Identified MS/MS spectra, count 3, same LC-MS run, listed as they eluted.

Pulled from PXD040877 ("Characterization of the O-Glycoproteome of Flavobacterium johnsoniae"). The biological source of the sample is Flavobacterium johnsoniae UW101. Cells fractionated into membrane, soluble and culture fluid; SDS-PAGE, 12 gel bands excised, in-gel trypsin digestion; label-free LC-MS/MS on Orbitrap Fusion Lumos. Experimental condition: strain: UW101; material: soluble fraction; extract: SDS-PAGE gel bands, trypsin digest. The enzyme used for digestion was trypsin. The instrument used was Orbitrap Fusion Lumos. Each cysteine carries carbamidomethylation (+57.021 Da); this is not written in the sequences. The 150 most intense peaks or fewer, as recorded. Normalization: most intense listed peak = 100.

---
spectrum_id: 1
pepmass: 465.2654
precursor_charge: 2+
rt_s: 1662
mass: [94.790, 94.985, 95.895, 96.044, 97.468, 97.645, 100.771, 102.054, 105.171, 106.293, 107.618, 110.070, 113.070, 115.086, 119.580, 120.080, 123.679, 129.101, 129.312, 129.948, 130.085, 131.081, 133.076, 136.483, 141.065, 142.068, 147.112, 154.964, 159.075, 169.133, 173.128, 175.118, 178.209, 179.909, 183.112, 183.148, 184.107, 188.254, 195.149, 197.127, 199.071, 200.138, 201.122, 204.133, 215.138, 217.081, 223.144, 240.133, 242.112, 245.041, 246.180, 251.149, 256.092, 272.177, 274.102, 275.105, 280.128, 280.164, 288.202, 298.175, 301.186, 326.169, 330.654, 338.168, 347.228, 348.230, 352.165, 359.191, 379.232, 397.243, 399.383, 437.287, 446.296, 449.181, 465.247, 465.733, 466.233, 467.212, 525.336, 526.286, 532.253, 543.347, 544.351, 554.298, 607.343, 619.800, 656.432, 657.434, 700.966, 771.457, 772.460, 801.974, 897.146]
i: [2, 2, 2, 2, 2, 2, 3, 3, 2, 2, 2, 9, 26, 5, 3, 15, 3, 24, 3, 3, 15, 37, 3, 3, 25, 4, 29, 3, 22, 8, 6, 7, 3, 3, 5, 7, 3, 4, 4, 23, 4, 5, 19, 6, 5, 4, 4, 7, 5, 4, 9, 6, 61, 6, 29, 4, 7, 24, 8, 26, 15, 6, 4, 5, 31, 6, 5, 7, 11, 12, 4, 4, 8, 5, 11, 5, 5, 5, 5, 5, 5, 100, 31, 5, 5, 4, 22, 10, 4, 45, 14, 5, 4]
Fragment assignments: 147.112 y1, 246.180 y2, 347.228 y3, 446.296 y4, 543.347 y5, 272.177 y5++, 656.432 y6, 771.457 y7, 159.075 b2, 274.102 b3, 129.101 y1-H2O, 130.085 y1-NH3, 215.138 y4-NH3++, 525.336 y5-H2O, 141.065 b2-H2O, 256.092 b3-H2O, 131.081 a2, 169.133 internal PV-CO, 173.128 internal VT-CO, 183.112 internal VT-H2O, 197.127 internal PV, 199.071 internal TD-H2O, 201.122 internal VT, 217.081 internal TD, 280.164 internal PVT-H2O, 298.175 internal PVT, 326.169 internal DLP, 397.243 internal PVTV, 142.068 b2-H2O M+1, 275.105 b3 M+1, 348.230 y3 M+1, 544.351 y5 M+1, 657.434 y6 M+1, 772.460 y7 M+1
Proposed sequence: GTDLPVTVK, 99%
Molecular formula: C41H72N10O14 | Error: -7.2 ppm | Bonds covered: 7 of 8 | Protein match: tRNA-dihydrouridine synthase (Fjoh_1074, A5FL15) | Protein's organism: Flavobacterium johnsoniae

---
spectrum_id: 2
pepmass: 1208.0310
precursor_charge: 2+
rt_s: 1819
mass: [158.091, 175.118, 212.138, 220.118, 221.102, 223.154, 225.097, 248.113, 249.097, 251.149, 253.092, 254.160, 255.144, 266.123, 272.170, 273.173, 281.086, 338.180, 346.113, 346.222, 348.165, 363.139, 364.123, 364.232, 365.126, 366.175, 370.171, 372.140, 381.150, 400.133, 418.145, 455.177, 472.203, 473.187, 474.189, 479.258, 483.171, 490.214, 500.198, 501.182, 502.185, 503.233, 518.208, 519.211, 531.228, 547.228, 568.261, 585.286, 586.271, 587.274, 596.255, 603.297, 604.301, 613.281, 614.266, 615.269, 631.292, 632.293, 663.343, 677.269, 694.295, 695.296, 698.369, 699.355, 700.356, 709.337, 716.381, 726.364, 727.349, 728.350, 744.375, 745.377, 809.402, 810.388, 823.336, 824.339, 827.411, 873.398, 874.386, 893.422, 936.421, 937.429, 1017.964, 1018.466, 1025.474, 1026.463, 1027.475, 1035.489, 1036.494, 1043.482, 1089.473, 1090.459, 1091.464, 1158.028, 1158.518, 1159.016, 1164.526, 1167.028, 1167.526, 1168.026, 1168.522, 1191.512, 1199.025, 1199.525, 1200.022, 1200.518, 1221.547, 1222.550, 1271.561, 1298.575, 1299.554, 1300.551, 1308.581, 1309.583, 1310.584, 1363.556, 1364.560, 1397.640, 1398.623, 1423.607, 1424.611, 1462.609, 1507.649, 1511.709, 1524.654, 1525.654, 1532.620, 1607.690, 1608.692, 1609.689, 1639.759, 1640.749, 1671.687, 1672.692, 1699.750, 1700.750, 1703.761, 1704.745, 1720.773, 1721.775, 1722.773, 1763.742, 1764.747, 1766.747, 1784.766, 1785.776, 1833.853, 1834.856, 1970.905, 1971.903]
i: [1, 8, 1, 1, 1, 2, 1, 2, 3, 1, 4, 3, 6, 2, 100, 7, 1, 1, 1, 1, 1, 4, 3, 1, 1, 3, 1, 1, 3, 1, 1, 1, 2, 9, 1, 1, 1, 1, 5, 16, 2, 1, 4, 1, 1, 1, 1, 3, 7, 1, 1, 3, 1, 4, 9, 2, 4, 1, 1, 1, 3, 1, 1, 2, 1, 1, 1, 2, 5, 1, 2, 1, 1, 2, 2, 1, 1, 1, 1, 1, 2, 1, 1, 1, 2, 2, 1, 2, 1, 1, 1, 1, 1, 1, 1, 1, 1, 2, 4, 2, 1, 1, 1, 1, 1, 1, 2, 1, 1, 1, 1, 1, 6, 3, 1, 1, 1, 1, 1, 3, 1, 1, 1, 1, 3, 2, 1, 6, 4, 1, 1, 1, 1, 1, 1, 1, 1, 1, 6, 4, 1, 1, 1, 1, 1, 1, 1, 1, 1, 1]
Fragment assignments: 175.118 y1, 272.170 y2, 547.228 y4, 694.295 y5, 823.336 y6, 936.421 y7, 1035.489 y8, 1164.526 y9, 1221.547 y10, 1308.581 y11, 1423.607 y12, 1524.654 y13, 1671.687 y14, 1784.766 y15, 1017.964 y17++, 266.123 b2, 381.150 b3, 518.208 b4, 631.292 b5, 744.375 b6, 158.091 y1-NH3, 254.160 y2-H2O, 255.144 y2-NH3, 370.171 y3-NH3, 677.269 y5-NH3, 1607.690 y14-CH4SO, 1720.773 y15-CH4SO, 1833.853 y16-CH4SO, 1970.905 y17-CH4SO, 248.113 b2-H2O, 249.097 b2-NH3, 363.139 b3-H2O, 364.123 b3-NH3, 500.198 b4-H2O, 501.182 b4-NH3, 613.281 b5-H2O, 614.266 b5-NH3, 726.364 b6-H2O, 727.349 b6-NH3, 827.411 b7-CH4SO, 873.398 b7-H2O, 874.386 b7-NH3, 1043.482 b9-CH4SO, 1089.473 b9-H2O, 1090.459 b9-NH3, 1363.556 b12-NH3, 1462.609 b13-NH3, 1703.761 b15-H2O, 490.214 a4, 603.297 a5, 716.381 a6, 1199.025 precursor-H2O++, 223.154 internal HI-CO, 225.097 internal HD-CO, 251.149 internal HI, 253.092 internal HD, 364.232 internal HII, 366.175 internal DHI, 479.258 internal DHII, 503.233 internal HDHI, 273.173 y2 M+1, 365.126 b3-NH3 M+1, 502.185 b4-NH3 M+1, 519.211 b4 M+1, 604.301 a5 M+1, 615.269 b5-NH3 M+1, 632.293 b5 M+1, 695.296 y5 M+1, 728.350 b6-NH3 M+1, 745.377 b6 M+1, 824.339 y6 M+1, 937.429 y7 M+1, 1018.466 y17++ M+1, 1036.494 y8 M+1, 1091.464 b9-NH3 M+1, 1199.525 precursor-H2O++ M+1, 1200.022 precursor-H2O++ M+2, 1200.518 precursor-H2O++ M+3, 1222.550 y10 M+1, 1309.583 y11 M+1, 1310.584 y11 M+2, 1364.560 b12-NH3 M+1, 1424.611 y12 M+1, 1525.654 y13 M+1, 1608.692 y14-CH4SO M+1, 1609.689 y14-CH4SO M+2, 1672.692 y14 M+1, 1721.775 y15-CH4SO M+1, 1722.773 y15-CH4SO M+2, 1785.776 y15 M+1, 1834.856 y16-CH4SO M+1, 1971.903 y17-CH4SO M+1
Proposed sequence: QHDHIIM[+15.9949]TDSGEVIEFCDPR, 99%
Molecular formula: C101H155N29O36S2 | Error: -6.5 ppm | Bonds covered: 17 of 19 | Protein match: Ferric uptake regulation protein (Fjoh_2222, A5FHR4) | Protein's organism: Flavobacterium johnsoniae

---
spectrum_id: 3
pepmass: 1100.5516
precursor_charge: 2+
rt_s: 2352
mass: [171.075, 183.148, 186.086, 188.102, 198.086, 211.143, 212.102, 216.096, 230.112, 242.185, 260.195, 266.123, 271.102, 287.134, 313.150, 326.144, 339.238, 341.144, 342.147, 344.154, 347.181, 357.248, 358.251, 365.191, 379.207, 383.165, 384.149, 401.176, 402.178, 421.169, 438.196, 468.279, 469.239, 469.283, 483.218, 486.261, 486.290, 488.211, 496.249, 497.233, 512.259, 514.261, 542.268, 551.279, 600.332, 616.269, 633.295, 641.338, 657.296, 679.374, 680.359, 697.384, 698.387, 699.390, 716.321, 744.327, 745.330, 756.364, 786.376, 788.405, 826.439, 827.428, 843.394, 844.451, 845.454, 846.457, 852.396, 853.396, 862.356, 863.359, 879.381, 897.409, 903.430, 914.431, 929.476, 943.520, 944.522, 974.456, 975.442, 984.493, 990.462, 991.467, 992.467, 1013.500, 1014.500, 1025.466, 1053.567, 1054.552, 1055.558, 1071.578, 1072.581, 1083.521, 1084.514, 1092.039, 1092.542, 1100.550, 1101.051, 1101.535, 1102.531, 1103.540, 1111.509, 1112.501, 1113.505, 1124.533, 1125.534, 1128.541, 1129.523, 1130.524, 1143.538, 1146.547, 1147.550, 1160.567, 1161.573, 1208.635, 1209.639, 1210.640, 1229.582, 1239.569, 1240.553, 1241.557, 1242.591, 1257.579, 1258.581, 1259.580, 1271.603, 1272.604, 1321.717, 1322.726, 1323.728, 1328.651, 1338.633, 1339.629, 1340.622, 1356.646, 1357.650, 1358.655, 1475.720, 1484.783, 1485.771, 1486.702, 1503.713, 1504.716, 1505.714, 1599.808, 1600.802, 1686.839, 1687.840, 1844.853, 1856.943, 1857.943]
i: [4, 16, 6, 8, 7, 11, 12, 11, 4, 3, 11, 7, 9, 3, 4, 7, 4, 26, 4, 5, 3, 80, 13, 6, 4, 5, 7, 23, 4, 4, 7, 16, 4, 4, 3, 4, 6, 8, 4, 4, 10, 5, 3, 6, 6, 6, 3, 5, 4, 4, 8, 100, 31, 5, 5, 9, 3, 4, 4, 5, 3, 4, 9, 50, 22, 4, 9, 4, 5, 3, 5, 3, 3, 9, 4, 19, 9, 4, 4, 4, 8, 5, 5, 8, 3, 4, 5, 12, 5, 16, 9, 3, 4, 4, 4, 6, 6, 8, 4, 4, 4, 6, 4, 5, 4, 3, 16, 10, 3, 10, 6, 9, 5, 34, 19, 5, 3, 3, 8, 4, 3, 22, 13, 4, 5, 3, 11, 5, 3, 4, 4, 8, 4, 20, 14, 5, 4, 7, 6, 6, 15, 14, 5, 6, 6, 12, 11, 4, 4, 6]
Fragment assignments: 260.195 y2, 357.248 y3, 486.290 y4, 600.332 y5, 697.384 y6, 844.451 y7, 943.520 y8, 1071.578 y9, 1208.635 y10, 1321.717 y11, 1484.783 y12, 1599.808 y13, 1686.839 y14, 1856.943 y16, 216.096 b2, 344.154 b3, 401.176 b4, 514.261 b5, 716.321 b7, 879.381 b8, 992.467 b9, 1129.523 b10, 1257.579 b11, 1356.646 b12, 1503.713 b13, 242.185 y2-H2O, 339.238 y3-H2O, 468.279 y4-H2O, 679.374 y6-H2O, 680.359 y6-NH3, 826.439 y7-H2O, 827.428 y7-NH3, 1053.567 y9-H2O, 1054.552 y9-NH3, 984.493 y17-NH3++, 198.086 b2-H2O, 326.144 b3-H2O, 383.165 b4-H2O, 384.149 b4-NH3, 496.249 b5-H2O, 497.233 b5-NH3, 862.356 b8-NH3, 974.456 b9-H2O, 975.442 b9-NH3, 1111.509 b10-H2O, 1112.501 b10-NH3, 1239.569 b11-H2O, 1240.553 b11-NH3, 1338.633 b12-H2O, 1339.629 b12-NH3, 188.102 a2, 486.261 a5, 1229.582 a11, 1328.651 a12, 1475.720 a13, 1092.039 precursor-NH3++, 1100.550 precursor++, 183.148 internal PL-CO, 186.086 internal QG, 211.143 internal PL, 212.102 internal PN, 230.112 internal TQ, 266.123 internal HQ, 287.134 internal TQG, 341.144 internal PNE, 365.191 internal HQV, 379.207 internal LHQ, 438.196 internal PNEP, 488.211 internal FPNE, 512.259 internal HQVF, 542.268 internal YLHQ, 551.279 internal PNEPL, 342.147 internal PNE M+1, 358.251 y3 M+1, 402.178 b4 M+1, 469.283 y4-H2O M+1, 698.387 y6 M+1, 699.390 y6 M+2, 845.454 y7 M+1, 846.457 y7 M+2, 863.359 b8-NH3 M+1, 944.522 y8 M+1, 1055.558 y9-NH3 M+1, 1072.581 y9 M+1, 1092.542 precursor-NH3++ M+1, 1101.051 precursor++ M+1, 1113.505 b10-NH3 M+1, 1130.524 b10 M+1, 1209.639 y10 M+1, 1210.640 y10 M+2, 1241.557 b11-NH3 M+1, 1258.581 b11 M+1, 1259.580 b11 M+2, 1322.726 y11 M+1, 1323.728 y11 M+2, 1340.622 b12-NH3 M+1, 1357.650 b12 M+1, 1358.655 b12 M+2, 1504.716 b13 M+1, 1505.714 b13 M+2, 1600.802 y13 M+1, 1687.840 y14 M+1, 1857.943 y16 M+1
Proposed sequence: NTQGLSDYLHQVFPNEPLK, 99%
Molecular formula: C99H150N26O31 | Error: -3.4 ppm | Bonds covered: 16 of 18 | Protein match: Phosphoglucomutase/phosphomannomutase alpha/beta/alpha domain I (Fjoh_0112, A5FNR5) | Protein's organism: Flavobacterium johnsoniae